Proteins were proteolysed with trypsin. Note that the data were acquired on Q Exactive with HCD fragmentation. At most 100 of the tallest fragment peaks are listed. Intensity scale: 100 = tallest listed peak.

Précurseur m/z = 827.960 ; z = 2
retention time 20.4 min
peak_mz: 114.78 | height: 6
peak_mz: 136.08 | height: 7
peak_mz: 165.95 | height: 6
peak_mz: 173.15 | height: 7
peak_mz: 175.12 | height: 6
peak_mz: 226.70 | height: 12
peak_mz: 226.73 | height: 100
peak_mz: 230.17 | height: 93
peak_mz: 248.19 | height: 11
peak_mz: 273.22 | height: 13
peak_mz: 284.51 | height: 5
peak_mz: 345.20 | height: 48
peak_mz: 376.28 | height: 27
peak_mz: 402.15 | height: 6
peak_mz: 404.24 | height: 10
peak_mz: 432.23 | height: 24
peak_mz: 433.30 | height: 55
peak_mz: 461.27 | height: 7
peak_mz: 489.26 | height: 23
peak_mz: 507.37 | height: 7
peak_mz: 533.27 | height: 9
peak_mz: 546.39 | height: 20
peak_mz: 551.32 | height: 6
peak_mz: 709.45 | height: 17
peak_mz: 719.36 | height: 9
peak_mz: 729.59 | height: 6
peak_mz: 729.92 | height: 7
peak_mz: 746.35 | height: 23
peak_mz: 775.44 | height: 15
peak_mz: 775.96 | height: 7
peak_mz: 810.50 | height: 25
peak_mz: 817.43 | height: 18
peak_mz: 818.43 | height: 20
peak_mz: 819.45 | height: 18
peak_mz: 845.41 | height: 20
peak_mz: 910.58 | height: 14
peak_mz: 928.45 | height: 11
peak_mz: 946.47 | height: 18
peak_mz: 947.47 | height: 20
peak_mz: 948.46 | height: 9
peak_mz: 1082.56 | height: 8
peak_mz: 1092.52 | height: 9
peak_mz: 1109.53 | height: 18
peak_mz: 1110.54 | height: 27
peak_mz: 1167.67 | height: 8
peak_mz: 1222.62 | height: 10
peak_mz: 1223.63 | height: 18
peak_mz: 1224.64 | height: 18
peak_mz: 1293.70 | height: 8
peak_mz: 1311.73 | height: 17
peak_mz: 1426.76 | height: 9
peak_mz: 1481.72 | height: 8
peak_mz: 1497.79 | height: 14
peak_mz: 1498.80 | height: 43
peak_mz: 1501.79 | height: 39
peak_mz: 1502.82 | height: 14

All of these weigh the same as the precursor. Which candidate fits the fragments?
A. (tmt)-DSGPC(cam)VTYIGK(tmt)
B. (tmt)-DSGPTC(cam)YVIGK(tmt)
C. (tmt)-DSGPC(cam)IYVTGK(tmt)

(A)
Matched b and y ion counts: 13 for A, 9 for B and 8 for C.

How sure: confident
Marked peaks: 136.08 (imm(Y)), 230.17 (intact tag), 345.20 (b1), 376.28 (y1), 402.15 (internal SGPC(cam)), 404.24 (a2), 432.23 (b2), 433.30 (y2), 461.27 (a3), 489.26 (b3), 546.39 (y3), 709.45 (y4), 746.35 (b5), 810.50 (y5), 817.43 (a6), 819.45 (precursor-NH3²⁺), 845.41 (b6), 928.45 (b7-H2O), 946.47 (b7), 947.47 (b7+i), 948.46 (b7+2i), 1109.53 (b8), 1222.62 (b9), 1293.70 (y10-NH3)